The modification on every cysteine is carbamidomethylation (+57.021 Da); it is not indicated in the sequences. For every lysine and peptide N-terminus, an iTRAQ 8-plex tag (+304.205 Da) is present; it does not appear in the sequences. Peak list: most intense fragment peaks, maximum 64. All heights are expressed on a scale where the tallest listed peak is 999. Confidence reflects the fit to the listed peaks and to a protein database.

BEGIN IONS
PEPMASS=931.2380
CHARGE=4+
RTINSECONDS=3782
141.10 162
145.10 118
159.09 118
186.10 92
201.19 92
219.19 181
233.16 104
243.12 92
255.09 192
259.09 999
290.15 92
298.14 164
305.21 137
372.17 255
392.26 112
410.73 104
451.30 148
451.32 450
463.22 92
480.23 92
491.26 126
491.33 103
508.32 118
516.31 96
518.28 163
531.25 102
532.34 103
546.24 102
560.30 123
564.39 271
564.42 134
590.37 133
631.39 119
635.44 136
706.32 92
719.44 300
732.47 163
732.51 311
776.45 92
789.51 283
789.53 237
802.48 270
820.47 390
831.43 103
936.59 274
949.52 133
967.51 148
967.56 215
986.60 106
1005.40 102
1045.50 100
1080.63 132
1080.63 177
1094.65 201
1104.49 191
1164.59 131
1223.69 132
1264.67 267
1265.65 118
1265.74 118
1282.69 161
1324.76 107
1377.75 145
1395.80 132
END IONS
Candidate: SVVETFLDSLPSMFQDNANVESAFGPALK - 0.90
Modified residues: only the fixed ones
Molecular formula: C153[13C]14H261N39[15N]2O52S
Precursor error: +1.6 ppm
Share of listed intensity explained: 32%
Bonds covered: 11 of 28
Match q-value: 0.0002
Observed mass: 3720.923 Da
Residues whose order the peaks leave open: S1-E4, F6-L7, D8-S9, L10-V20, S22-A23, G25-P26
Fragment annotation: y1 = 451.32, b5 = 820.47, b4 = 719.44, y5 = 789.51, y6 = 936.59, y2 = 564.39, b9-H2O = 1264.67, y8 = 1094.65, b9 = 1282.69, b10-H2O = 1377.75, whole tag = 305.21, y3 = 635.44, b6-H2O = 949.52, b7 = 1080.63, y9 = 1223.69, internal-FLDS = 463.22

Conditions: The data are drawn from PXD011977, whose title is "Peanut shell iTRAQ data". Species: Arachis hypogaea. Conditions of this sample: run type: fraction series; material: shell; extract: high-pH reversed-phase peptide fraction; itraq channels: mixed treatment conditions. The protein sample was treated with trypsin for digestion. These spectra were measured on TripleTOF 5600.